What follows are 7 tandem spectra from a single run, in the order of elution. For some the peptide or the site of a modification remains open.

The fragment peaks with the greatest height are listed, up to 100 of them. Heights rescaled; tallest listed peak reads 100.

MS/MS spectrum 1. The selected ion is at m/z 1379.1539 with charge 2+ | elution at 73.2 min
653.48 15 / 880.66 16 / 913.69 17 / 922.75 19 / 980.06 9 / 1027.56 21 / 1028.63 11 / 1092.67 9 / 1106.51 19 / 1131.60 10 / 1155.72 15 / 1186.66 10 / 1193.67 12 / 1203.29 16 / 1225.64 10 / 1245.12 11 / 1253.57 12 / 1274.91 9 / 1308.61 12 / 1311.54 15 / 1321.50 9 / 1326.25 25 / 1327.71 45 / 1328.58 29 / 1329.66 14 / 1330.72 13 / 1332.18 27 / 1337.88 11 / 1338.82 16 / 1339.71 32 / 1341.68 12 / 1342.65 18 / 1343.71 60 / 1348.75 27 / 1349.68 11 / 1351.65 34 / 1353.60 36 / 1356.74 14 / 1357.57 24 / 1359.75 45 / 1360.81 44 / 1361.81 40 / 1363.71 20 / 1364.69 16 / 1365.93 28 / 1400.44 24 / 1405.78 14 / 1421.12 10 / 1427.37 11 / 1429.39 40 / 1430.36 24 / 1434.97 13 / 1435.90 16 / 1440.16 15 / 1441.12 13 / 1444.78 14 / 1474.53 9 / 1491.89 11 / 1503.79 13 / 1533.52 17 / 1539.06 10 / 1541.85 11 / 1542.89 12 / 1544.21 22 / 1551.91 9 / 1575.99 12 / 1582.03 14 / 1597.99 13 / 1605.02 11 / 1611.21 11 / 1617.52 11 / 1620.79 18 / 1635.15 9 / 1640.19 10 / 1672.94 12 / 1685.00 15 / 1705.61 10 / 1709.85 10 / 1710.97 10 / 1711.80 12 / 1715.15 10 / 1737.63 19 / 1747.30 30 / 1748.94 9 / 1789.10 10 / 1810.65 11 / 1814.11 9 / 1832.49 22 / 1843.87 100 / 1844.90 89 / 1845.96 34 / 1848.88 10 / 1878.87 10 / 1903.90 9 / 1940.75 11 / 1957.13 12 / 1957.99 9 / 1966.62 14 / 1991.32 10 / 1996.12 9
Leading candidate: GIEEEEILPGFILC(+57.02)EPSNLC(+57.02)HSGR selected as M+1 40%
Labelled peaks:
922.75  y16^2
1027.56  y9
1028.63  y9 13C
1186.66  a11
1327.71  b12
1328.58  b12 13C
1429.39  y12
1430.36  y12 13C
1542.89  y13
1711.80  b15-H2O
1843.87  y16
1844.90  y16 13C
1957.13  y17
1957.99  y17 13C

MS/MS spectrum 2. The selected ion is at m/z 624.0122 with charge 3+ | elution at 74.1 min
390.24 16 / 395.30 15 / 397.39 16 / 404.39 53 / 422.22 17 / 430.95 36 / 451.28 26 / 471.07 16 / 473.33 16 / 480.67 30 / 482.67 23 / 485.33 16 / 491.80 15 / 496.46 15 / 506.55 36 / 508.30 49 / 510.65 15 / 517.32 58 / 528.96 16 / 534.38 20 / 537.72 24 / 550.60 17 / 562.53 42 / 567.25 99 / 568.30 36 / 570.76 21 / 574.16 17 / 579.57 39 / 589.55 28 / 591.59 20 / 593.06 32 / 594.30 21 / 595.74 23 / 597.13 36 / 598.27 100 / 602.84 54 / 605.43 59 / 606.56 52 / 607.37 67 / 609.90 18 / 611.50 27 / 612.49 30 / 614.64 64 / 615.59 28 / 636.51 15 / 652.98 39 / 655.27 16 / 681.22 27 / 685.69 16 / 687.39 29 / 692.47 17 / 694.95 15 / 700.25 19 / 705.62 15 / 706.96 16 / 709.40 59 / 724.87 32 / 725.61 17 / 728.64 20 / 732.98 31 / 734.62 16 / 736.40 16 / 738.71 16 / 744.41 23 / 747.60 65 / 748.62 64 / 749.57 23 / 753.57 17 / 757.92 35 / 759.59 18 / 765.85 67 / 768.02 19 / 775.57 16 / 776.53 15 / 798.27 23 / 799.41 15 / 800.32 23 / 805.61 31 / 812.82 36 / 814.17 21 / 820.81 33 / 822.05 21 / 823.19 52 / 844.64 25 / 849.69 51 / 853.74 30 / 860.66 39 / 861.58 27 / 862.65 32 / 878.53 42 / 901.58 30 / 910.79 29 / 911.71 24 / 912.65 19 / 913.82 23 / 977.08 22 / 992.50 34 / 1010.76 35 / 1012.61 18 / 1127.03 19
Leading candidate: VQLLLN(+0.98)GGDVLETLQEK 50% or VQ(+0.98)LLLNGGDVLETLQEK 5%
The site of the modification is ambiguous.
Labelled peaks for the first candidate:
404.39  y3
480.67  y8^2
517.32  y4
562.53  b11^2
747.60  y6
765.85  y14^2
798.27  b15^2
860.66  y7
861.58  y7 13C
862.65  b16^2
1010.76  b10

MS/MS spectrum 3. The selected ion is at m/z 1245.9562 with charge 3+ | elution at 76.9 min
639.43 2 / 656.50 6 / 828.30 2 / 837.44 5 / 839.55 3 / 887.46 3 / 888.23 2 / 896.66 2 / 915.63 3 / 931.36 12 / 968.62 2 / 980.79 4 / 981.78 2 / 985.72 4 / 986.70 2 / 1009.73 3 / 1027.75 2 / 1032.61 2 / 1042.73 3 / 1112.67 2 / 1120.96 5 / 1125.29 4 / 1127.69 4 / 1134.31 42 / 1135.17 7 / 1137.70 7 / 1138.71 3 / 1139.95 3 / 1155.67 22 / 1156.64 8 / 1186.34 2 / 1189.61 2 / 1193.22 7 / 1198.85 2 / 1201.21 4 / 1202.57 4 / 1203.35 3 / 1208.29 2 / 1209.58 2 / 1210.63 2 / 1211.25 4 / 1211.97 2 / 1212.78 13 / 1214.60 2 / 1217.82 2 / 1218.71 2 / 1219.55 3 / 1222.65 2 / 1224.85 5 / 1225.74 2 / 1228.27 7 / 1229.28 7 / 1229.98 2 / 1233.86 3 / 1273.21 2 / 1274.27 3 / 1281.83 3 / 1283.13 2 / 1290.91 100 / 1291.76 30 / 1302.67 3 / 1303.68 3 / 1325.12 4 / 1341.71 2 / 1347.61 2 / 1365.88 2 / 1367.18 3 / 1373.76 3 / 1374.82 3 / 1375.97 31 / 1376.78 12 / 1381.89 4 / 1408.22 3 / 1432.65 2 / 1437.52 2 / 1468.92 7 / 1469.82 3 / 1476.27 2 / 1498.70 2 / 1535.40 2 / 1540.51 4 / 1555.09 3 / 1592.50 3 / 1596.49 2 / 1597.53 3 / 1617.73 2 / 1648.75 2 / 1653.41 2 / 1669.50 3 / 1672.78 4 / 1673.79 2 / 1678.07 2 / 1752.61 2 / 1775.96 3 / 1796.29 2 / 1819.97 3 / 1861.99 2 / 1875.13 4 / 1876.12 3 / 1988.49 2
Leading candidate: ETEALLQSIGISPEPPLVSTPSDAGSQ(+0.98)DSGDLGPLTR 80%
Labelled peaks:
656.50  y6
915.63  y9
931.36  y19^2
985.72  b9
986.70  b9 13C
1042.73  b10
1134.31  y23^2
1137.70  b11-H2O
1155.67  b11
1156.64  b11 13C
1290.91  y26^2
1374.82  y14
1375.97  y28^2
1468.92  b14
1469.82  b14 13C
1476.27  y30^2
1653.41  y33^2
1775.96  b17
1861.99  y19
1875.13  b18
1876.12  b18 13C

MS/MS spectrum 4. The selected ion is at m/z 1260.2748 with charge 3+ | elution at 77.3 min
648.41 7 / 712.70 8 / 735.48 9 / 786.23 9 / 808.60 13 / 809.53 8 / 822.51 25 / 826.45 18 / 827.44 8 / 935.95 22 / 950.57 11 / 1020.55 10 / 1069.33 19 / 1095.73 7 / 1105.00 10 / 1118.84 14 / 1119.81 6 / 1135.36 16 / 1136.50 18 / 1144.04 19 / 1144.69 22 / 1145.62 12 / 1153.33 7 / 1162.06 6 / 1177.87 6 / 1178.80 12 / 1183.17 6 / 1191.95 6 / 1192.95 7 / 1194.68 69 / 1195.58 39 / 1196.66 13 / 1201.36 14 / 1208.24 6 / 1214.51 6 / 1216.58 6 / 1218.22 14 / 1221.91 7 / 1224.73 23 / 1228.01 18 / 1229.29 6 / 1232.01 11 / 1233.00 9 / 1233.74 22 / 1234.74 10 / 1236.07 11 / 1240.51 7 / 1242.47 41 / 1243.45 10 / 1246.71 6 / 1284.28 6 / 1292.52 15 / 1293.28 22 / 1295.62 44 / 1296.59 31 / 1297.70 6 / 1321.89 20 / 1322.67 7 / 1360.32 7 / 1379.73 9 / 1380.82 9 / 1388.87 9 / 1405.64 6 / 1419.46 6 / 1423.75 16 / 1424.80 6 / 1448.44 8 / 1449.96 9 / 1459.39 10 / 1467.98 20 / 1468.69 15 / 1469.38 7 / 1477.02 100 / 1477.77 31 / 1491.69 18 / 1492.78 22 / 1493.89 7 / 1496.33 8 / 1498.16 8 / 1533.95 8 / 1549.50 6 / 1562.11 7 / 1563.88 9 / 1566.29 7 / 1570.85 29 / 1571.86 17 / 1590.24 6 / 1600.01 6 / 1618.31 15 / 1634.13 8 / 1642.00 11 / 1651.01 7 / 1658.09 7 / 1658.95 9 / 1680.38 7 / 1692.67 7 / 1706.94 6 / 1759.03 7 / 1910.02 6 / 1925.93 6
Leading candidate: GQYYGGSLPNVN(+0.98)QIGSSSVDLAFQTPFQSSGLDTSR 45% or GQYYGGSLPNVNQ(+0.98)IGSSSVDLAFQTPFQSSGLDTSR 25% or GQYYGGSLPN(+0.98)VNQIGSSSVDLAFQTPFQSSGLDTSR 5%
The site of the modification is ambiguous.
Labelled peaks for the first candidate:
648.41  y6
712.70  y13^2
735.48  y7
822.51  y8
826.45  b8
827.44  b8 13C
950.57  y9
1020.55  b10-NH3
1105.00  b22^2
1136.50  b11
1144.04  y22^2
1178.80  b23^2
1194.68  y11
1195.58  y11 13C
1233.74  b24-H2O^2 or b12-H2O
1242.47  b24^2
1284.28  b25-H2O^2
1293.28  b25^2
1295.62  y12
1296.59  y12 13C
1379.73  b13
1380.82  b13 13C
1405.64  y13-H2O
1423.75  y13
1424.80  y13 13C
1477.02  y28^2
1492.78  b14
1493.89  b14 13C
1533.95  y29^2
1566.29  b30^2
1570.85  y14
1571.86  y14 13C
1642.00  y15
1910.02  b19

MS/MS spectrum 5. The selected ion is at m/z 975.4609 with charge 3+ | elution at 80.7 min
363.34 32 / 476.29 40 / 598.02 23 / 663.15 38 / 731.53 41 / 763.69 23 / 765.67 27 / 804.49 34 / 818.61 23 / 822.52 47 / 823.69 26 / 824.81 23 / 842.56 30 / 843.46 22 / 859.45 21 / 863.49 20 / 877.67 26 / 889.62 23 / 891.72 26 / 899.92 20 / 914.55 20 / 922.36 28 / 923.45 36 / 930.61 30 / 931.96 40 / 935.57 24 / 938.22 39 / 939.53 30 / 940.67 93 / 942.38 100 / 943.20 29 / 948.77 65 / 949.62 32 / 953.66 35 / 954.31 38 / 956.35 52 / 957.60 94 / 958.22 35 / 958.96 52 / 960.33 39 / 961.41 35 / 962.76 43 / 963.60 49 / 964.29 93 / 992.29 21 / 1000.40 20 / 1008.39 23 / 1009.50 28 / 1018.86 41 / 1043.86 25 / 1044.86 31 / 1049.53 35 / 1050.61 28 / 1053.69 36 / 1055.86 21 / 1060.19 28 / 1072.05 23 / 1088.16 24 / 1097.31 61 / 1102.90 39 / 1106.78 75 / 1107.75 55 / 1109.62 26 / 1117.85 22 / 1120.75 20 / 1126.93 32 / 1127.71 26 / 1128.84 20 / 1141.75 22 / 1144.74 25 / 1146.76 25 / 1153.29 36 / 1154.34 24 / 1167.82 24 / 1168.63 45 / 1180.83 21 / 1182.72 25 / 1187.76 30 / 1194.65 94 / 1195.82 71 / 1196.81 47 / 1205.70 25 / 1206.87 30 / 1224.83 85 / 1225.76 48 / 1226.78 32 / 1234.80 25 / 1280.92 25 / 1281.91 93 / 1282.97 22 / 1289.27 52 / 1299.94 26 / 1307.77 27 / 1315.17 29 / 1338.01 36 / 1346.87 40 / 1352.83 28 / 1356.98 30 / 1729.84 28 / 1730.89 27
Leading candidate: LVLEYLSAC(+57.02)DEC(+57.02)YISEM(+15.99)ELLLSEK selected as M+1 99%
Labelled peaks:
363.34  y3
476.29  y4
598.02  y10^2
731.53  b6
818.61  b7
889.62  b8
938.22  y15^2
1049.53  b9
1050.61  b9 13C
1053.69  y17^2
1088.16  y18-H2O^2
1097.31  y18^2
1144.74  y19-H2O^2
1146.76  b10-H2O
1194.65  y10
1195.82  y10 13C
1224.83  b20^2
1299.94  y21^2
1307.77  y11
1729.84  b14
1730.89  b14 13C

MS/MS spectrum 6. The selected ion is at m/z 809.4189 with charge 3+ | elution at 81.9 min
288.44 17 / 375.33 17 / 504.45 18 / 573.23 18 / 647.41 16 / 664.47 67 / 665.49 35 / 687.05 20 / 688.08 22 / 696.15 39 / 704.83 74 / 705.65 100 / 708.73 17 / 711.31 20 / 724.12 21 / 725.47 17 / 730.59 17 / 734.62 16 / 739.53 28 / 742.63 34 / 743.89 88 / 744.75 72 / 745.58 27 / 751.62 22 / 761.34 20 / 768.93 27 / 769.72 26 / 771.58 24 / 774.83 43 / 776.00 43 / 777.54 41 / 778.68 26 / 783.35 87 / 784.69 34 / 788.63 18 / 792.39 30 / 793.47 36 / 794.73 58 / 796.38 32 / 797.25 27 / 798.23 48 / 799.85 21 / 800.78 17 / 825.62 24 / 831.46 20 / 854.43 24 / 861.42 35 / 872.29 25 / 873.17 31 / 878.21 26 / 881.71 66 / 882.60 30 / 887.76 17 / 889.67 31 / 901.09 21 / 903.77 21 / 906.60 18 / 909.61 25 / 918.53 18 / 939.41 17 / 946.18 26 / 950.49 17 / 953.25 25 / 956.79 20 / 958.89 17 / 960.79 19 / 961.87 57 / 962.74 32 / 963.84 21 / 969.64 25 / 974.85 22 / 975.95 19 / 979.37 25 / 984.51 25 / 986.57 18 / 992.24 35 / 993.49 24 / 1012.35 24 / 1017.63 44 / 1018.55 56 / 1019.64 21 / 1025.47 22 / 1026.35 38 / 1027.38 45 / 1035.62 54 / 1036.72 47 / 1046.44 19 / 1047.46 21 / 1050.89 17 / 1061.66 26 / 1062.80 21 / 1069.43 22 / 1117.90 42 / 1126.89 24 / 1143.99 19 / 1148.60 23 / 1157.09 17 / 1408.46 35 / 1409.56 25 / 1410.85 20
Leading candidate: KQVTATLFQPYIEEIC(+57.02)ESLR selected as M+1 85% or KQ(+0.98)VTATLFQPYIEEIC(+57.02)ESLR 5% or KQVTATLFQ(+0.98)PYIEEIC(+57.02)ESLR 5%
Either deamidation, or the instrument picked a heavier isotope.
Labelled peaks for the first candidate:
288.44  y2
375.33  y3
504.45  y4
647.41  y5-NH3 or y10-H2O^2
664.47  y5
665.49  y5 13C
687.05  b12-H2O^2
696.15  b12^2
704.83  y11^2
742.63  b7
768.93  y12^2
777.54  y6
778.68  y6 13C
881.71  b15^2
889.67  b8
906.60  y7
961.87  b16^2
1026.35  b17^2
1035.62  y8
1148.60  y9

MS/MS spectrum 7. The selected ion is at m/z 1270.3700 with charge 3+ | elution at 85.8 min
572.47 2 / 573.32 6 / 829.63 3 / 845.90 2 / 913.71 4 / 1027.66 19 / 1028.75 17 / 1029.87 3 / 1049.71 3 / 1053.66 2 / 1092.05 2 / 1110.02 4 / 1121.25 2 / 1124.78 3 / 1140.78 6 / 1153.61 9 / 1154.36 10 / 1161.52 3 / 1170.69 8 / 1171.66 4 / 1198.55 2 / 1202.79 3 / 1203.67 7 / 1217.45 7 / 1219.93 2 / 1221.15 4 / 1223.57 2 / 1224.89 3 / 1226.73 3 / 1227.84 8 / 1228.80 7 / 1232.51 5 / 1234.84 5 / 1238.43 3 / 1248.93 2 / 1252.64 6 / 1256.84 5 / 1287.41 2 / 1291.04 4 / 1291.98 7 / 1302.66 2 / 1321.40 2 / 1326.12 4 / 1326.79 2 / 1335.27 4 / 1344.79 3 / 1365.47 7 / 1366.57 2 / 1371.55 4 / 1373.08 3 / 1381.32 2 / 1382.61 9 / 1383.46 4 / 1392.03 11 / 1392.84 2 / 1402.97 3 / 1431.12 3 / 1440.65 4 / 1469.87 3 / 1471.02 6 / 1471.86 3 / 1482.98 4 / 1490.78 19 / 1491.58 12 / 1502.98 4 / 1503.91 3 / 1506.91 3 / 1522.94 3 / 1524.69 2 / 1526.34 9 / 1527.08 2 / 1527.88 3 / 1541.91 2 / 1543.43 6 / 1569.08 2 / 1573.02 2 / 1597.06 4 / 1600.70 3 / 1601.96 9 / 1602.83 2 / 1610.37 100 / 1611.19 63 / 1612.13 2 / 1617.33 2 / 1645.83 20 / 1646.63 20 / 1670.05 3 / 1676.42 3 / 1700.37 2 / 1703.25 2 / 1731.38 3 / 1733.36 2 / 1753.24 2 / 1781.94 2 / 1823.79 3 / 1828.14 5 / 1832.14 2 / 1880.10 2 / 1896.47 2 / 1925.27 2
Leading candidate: NSFGLAPAAPLQVHVPLSPN(+0.98)QTVEISLPLNTVGSVLK 50% or NSFGLAPAAPLQVHVPLSPNQ(+0.98)TVEISLPLNTVGSVLK 20% or NSFGLAPAAPLQ(+0.98)VHVPLSPNQTVEISLPLNTVGSVLK 10%
The site of the modification is ambiguous.
Labelled peaks for the first candidate:
573.32  b6-NH3
1027.66  y10
1121.25  b22^2
1140.78  y11
1154.36  y22^2
1170.69  b23^2
1227.84  y12
1228.80  y12 13C
1335.27  b26^2
1382.61  b27-H2O^2
1392.03  b27^2
1469.87  y14
1490.78  y28^2
1502.98  b15
1503.91  b15 13C
1526.34  y29^2
1569.08  y15
1610.37  y31^2
1645.83  y32^2
1670.05  y16
1832.14  b36^2

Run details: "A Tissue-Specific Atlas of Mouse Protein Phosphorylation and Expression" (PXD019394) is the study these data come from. The biological source of the sample is Mus musculus. Sample details: run type: fraction series; material: brain; extract: whole proteome, in-gel tryptic digest; fraction: 6. The digest was prepared with trypsin. Instrument: LTQ Orbitrap; fragmentation: CID. Fragment tolerance: 0.5 m/z.